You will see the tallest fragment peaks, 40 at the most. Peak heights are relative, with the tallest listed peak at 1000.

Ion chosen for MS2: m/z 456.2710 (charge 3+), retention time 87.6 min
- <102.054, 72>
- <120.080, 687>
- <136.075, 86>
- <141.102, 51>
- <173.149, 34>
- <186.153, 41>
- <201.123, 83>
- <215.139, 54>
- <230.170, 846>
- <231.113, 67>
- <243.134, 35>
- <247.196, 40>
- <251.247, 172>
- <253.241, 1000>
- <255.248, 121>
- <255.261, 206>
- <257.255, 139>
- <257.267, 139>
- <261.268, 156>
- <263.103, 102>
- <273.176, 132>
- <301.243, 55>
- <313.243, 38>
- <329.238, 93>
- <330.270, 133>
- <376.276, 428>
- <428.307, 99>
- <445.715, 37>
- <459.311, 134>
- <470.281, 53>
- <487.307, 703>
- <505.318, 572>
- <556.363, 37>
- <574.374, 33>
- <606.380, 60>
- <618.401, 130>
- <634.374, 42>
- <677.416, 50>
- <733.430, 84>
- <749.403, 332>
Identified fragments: 376.276 is y1 | 505.318 is y2 | 618.401 is y3 | 733.430 is y4 | 487.307 is b2 | 634.374 is b3 | 749.403 is b4 | 470.281 is b2-NH3 | 330.270 is a1 | 459.311 is a2 | 606.380 is a3 | 215.139 is int LE-CO | 243.134 is int LE | 263.103 is int FD | 102.054 is imm(E) | 120.080 is imm(F) | 230.170 is tag ion
Top candidate: K(+229.16)EFDLEK(+229.16)
How sure: likely
Runners-up: (+229.16)-KEFDLEK(+229.16) (unlikely)

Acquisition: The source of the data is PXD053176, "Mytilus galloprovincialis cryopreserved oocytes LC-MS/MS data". The sample was prepared from Mytilus galloprovincialis. Conditions of this sample: material: oocytes; multiplexed conditions: seawater control, DMSO 1.5 M, ethylene glycol 1.5 M, each cryoprotectant with flash freezing or monitored slow freezing; fraction: 3. The proteins were cleaved with trypsin. Instrument: LTQ Orbitrap Elite.